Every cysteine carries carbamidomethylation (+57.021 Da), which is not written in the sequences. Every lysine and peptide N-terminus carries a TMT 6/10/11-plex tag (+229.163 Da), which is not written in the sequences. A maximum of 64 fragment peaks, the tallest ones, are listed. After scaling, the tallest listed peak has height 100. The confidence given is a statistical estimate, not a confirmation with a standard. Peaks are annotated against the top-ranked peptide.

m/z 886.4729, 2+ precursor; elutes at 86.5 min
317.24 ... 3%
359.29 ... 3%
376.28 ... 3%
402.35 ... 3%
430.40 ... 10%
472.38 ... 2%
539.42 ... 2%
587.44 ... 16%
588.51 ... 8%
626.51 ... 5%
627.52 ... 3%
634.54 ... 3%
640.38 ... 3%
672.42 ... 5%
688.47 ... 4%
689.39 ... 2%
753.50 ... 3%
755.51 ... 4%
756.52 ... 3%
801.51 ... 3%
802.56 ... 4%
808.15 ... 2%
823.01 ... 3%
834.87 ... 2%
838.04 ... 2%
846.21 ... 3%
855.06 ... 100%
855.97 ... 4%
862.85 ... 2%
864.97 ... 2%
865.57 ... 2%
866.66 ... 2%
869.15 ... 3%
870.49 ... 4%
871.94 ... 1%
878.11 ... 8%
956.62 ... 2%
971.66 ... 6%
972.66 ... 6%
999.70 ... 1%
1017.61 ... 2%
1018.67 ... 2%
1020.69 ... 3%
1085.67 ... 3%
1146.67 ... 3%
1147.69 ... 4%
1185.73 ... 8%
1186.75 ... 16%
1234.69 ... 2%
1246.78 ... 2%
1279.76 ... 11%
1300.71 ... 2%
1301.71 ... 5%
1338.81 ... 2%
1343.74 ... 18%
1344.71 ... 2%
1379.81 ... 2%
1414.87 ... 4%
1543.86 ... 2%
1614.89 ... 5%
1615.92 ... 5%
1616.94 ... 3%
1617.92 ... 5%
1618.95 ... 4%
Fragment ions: y1 +K at 376.28, y2 +Y at 539.42, y3 +S at 626.51, y4 +E at 755.51, y6 +SE at 971.66, y8 +TL at 1185.73, b1 +E at 359.29, b2 +L at 472.38, b3 +D at 587.44, b4 +T at 688.47, b5 +L at 801.51, b7 +SE at 1017.61, b8 +E at 1146.67, b6-H2O at 870.49, b7-H2O at 999.70, b3 M+1 at 588.51, b4 M+1 at 689.39
Call: ELDTLSEESYK 99%
Modifications: only the fixed ones | Calculated monoisotopic mass: 1770.9293 Da | Share of listed intensity explained: 21% | Bond coverage: 9 of 10 | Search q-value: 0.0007 | Precursor neutral mass: 1770.931 Da | Cleavage: one end was not made by the enzyme | Order not fixed by the main ion series: S6-E7

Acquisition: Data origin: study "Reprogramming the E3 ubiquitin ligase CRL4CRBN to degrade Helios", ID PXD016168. This sample is of Homo sapiens origin. Digestion protease: trypsin. Precursors were fragmented using CID; instrument: Orbitrap Fusion Lumos. Fragment tolerance: 0.5 m/z.